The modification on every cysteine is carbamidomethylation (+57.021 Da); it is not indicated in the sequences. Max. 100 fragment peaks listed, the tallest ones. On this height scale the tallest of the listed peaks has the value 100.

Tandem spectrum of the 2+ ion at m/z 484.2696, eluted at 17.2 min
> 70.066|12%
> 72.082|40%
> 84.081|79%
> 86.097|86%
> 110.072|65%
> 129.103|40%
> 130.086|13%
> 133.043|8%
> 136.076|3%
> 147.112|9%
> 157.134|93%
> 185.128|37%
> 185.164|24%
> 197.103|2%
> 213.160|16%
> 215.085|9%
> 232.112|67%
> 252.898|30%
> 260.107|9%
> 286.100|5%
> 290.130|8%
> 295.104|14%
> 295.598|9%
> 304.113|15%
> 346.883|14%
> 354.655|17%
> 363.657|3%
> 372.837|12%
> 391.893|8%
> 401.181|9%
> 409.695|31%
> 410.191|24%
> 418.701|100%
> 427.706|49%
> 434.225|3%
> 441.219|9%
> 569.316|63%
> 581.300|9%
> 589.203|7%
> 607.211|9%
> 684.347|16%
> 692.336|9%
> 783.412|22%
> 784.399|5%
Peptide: AIVDHREK - high
Matched intensity: 51%
Order not shown by the fragments: A1-I2, H5-E7
Ion assignments:
ion	m/z
Imm-V	72.082
Imm-K-NH3	84.081
Imm-L/I	86.097
Imm-H	110.072
y1-H2O	129.103
y1-NH3	130.086
y1	147.112
a2	157.134
b2	185.128
y4	569.316
y5	684.347
y6	783.412

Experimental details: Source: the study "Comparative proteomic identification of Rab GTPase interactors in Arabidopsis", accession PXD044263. The specimen is from Arabidopsis thaliana. The sample: strain: Col-0; material: roots; treatment: naphthyl acetic acid; dose: 5 µM; time: 3 days after treatment (17 days growth); medium: 0.3x Murashige and Skoog, 1% sucrose, liquid; extract: anti-GFP co-immunoprecipitation of crosslinked microsomes. Proteins were subjected to digestion with trypsin. The measurements were made on Q Exactive.